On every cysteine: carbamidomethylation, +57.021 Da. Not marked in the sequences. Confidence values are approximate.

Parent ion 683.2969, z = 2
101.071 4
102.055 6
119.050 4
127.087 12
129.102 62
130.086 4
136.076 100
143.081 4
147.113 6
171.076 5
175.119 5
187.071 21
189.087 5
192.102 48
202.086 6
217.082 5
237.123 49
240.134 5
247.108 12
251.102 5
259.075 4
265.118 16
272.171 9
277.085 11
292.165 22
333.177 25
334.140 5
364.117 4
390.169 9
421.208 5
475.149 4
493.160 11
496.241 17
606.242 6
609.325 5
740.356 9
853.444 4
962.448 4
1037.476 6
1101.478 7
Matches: {"YTSEM[+15.9949]EIYKEG": "90%"}
Modified residues: oxidation on M5 | Calculated monoisotopic mass: 1364.5806 Da | Cleavages seen: 4 of 10 | Protein match: HMG box domain-containing protein (PTTT1_LOCUS4182, A0A8J9TDQ7) | Residues: 119-129 | Organism: Phaeodactylum tricornutum | Precursor neutral mass: 1364.579 Da | Order not shown by the fragments: Y1-T2, S3-E6, K9-G11
Fragment ions: imm(Y) at 136.08, a2 at 237.12, y3 at 333.18, int YK at 292.17, y2-18 at 187.07, y4 at 496.24, b2 at 265.12, b2-18 at 247.11, int SEM[+15.9949]E at 493.16, int EM[+15.9949] at 277.09, int M[+15.9949]EI at 390.17, y9 at 1101.48, y9-64 at 1037.48, imm(E) at 102.06, int TS at 189.09, b3-18 at 334.14, int YKE at 421.21, int SE at 217.08, int TS-18 at 171.08, y5 at 609.33, int SEM[+15.9949] at 364.12, int EM[+15.9949]-18 at 259.08

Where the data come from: The sample under study is from Phaeodactylum tricornutum. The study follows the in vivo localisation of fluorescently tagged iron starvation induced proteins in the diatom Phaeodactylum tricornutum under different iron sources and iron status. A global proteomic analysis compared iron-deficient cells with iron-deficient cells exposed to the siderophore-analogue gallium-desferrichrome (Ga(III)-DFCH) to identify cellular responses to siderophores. Protease used: trypsin. Mass spectrometer used: Q Exactive Plus.